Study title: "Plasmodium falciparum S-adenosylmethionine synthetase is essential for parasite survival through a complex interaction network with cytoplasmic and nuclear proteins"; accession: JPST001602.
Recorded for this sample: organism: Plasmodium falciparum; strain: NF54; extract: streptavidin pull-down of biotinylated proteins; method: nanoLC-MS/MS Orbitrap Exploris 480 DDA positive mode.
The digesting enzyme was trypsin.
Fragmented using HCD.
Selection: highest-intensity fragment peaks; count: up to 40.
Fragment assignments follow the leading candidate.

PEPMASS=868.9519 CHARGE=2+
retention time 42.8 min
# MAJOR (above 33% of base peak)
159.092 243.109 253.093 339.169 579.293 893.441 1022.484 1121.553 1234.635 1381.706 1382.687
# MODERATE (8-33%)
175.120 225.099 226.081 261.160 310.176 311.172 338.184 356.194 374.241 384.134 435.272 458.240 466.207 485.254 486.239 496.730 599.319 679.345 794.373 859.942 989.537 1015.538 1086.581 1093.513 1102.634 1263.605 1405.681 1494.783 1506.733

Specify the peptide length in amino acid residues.
14 residues in total.

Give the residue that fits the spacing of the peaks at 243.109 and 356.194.
A difference of 113.085 is observed; it matches leucine or isoleucine (L/I), residue mass 113.084.

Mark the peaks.
175.120 -> y_1+, 435.272 -> y_3+, 679.345 -> y_5+, 794.373 -> y_6+, 893.441 -> y_7+, 1022.484 -> y_8+, 1121.553 -> y_9+, 1234.635 -> y_10+, 1381.706 -> y_11+, 1494.783 -> y_12+, 243.109 -> b_2+, 356.194 -> b_3+, 225.099 -> b_2-H2O+, 226.081 -> b_2-NH3+, 338.184 -> b_3-H2O+, 339.169 -> b_3-NH3+, 485.254 -> b_4-H2O+, 486.239 -> b_4-NH3+, 599.319 -> b_5-NH3+, 859.942 -> p-H2O++, 261.160 -> internal LF

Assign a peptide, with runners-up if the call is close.
1) QNLFLVEVDEDFIR, probability 0.99

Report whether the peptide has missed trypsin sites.
No missed sites.

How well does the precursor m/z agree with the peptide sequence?
The error is +6.4 ppm, given a calculated m/z of 868.9463.

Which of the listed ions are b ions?
b2 and b3.